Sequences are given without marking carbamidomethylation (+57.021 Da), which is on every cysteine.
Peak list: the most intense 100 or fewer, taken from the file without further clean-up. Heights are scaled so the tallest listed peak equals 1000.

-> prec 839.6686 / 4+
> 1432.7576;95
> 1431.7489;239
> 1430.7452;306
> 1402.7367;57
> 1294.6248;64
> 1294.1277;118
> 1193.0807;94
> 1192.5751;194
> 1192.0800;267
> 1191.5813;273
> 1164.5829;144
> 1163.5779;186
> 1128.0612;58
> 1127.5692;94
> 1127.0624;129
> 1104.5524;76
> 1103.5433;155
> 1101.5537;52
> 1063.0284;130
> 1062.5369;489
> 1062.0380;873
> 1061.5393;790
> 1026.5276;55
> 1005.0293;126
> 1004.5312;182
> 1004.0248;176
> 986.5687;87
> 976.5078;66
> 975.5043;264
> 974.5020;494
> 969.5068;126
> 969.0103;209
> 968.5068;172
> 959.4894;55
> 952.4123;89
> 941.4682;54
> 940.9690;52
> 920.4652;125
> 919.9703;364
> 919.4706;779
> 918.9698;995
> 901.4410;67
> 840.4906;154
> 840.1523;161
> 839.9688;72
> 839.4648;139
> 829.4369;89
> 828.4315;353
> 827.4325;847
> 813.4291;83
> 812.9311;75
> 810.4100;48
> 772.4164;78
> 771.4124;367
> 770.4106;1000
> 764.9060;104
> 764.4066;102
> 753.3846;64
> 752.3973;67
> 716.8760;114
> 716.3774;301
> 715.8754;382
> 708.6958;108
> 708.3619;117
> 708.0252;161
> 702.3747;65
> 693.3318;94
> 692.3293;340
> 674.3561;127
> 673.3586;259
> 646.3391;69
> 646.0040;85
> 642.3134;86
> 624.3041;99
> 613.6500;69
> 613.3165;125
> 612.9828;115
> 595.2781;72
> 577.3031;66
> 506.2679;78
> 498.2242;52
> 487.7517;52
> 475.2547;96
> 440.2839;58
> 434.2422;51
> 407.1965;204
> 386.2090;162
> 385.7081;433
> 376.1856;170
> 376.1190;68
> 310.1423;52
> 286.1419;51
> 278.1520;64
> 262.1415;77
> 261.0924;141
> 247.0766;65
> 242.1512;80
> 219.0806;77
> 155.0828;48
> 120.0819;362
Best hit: LQGLWQHYHPGLPPPDVADMEFGPPTVNDK (confident)
PTMs: none
Molecular formula: C154H223N39O44S
Monoisotopic mass: 3354.6132 Da
Share of listed intensity explained: 89%
From protein: Multiple inositol polyphosphate phosphatase 1 (MINPP1, Q9UNW1)
Observed mass: 3354.645 Da
Annotated peaks: 120.08 imm. F; 155.08 int PG; 219.08 int DM-CO; 242.15 b2; 247.08 int DM; 261.09 int ME; 262.14 y2; 286.14 int DVA; 310.14 int PPD; 376.12 int DME; 376.19 y3; 385.71 y7(2+); 386.21 y7(2+) 13C; 407.20 int PPPD; 475.25 y4; 487.75 y9(2+); 498.22 int PDVAD; 506.27 int PPPDV; 577.30 int PPPDVA; 595.28 int PPDVAD; 612.98 b16(3+); 613.32 b16(3+) 13C; 613.65 b16(3+) 13C2; 624.30 int PPTVND; 646.00 b17(3+); 646.34 b17(3+) 13C; 673.36 y6; 674.36 y6 13C; 708.03 b19(3+); 708.36 b19(3+) 13C; 708.70 b19(3+) 13C2; 715.88 b12(2+); 716.38 b12(2+) 13C; 716.88 b12(2+) 13C2; 752.40 y7-H2O; 753.38 y7-NH3; 764.41 b13(2+); 764.91 b13(2+) 13C; 770.41 y7; 771.41 y7 13C; 772.42 y7 13C2; 810.41 y8-NH3; 812.93 b14(2+); 813.43 b14(2+) 13C; 827.43 y8; 828.43 y8 13C; 829.44 y8 13C2; 918.97 b16(2+); 919.47 b16(2+) 13C; 919.97 b16(2+) 13C2; 920.47 b16(2+) 13C3; 959.49 b17-H2O(2+); 968.51 b17(2+); 969.01 b17(2+) 13C; 969.51 b17(2+) 13C2; 974.50 y9; 975.50 y9 13C; 976.51 y9 13C2; 1004.02 b18(2+); 1004.53 b18(2+) 13C; 1005.03 b18(2+) 13C2; 1026.53 b8; 1061.54 b19(2+); 1062.04 b19(2+) 13C; 1062.54 b19(2+) 13C2; 1103.54 y10; 1104.55 y10 13C; 1127.06 b20(2+); 1127.57 b20(2+) 13C; 1128.06 b20(2+) 13C2; 1163.58 b9; 1164.58 b9 13C; 1191.58 b21(2+); 1192.08 b21(2+) 13C; 1192.58 b21(2+) 13C2; 1193.08 b21(2+) 13C3; 1430.75 b12; 1431.75 b12 13C; 1432.76 b12 13C2

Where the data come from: Sample source (organism): Homo sapiens. Precursor fragmentation: HCD.